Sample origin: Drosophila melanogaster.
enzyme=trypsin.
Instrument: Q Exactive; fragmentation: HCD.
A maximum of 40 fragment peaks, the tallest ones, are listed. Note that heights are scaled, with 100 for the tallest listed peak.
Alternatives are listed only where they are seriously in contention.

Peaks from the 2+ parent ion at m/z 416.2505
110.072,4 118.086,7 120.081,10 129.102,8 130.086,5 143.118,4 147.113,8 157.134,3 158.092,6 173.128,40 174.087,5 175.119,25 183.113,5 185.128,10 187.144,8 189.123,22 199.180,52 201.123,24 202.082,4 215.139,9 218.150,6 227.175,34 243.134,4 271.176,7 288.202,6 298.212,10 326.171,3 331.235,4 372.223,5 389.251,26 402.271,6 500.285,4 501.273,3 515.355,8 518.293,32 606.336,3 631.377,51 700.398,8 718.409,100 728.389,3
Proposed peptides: {"ISLETLR": "toss-up, 50%", "LSIETLR": "toss-up, 50%"}
Leucine and isoleucine cannot be told apart here.
Measured neutral mass: 830.486 Da
Fragment assignments for the first candidate: 175.12 -> y1 +R | 288.20 -> y2 +L | 389.25 -> y3 +T | 518.29 -> y4 +E | 631.38 -> y5 +L | 718.41 -> y6 +S | 201.12 -> b2 +IS | 158.09 -> y1-NH3 | 271.18 -> y2-NH3 | 372.22 -> y3-NH3 | 500.29 -> y4-H2O | 700.40 -> y6-H2O | 183.11 -> b2-H2O | 173.13 -> a2 | 187.14 -> int. TL-CO | 215.14 -> int. TL | 243.13 -> int. LE